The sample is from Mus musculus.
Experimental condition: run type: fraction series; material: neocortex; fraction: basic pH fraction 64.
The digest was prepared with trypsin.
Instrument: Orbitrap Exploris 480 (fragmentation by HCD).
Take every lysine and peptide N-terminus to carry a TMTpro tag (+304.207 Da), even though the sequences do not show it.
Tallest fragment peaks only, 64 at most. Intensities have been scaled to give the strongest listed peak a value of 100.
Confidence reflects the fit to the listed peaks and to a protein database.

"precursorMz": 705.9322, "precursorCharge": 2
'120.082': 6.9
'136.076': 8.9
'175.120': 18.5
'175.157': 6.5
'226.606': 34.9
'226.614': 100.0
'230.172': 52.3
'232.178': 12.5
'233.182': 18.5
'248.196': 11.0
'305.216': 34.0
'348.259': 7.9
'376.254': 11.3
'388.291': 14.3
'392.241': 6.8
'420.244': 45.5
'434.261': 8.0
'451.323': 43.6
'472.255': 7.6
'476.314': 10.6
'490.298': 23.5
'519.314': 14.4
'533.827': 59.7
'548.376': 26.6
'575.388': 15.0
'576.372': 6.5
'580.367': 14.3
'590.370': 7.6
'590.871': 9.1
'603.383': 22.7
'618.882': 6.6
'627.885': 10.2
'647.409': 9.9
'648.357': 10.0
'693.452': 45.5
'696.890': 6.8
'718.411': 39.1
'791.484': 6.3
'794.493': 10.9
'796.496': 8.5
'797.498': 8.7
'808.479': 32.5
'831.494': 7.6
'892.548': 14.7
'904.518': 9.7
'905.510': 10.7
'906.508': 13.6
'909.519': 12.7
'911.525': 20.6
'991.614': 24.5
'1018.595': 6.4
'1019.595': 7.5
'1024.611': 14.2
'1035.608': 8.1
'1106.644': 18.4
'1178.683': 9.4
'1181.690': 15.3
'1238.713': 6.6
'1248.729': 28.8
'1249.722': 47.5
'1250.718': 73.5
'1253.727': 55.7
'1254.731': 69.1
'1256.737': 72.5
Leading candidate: AQVDLEK
Estimated probability: 95%
Chemical formula: C50[13C]14H109N11[15N]4O19
Error: +8.7 ppm
Share of listed intensity explained: 21%
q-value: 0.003
Neutral mass: 1409.850 Da
Stretches of unproven order: Q2-V3
Marked peaks: {"451.323": "y1+", "580.367": "y2+", "693.452": "y3+", "808.479": "y4+", "1035.608": "y6+", "376.254": "b1+", "603.383": "b3+", "718.411": "b4+", "831.494": "b5+", "348.259": "a1+", "476.314": "a2+", "575.388": "a3+", "305.216": "tag ion"}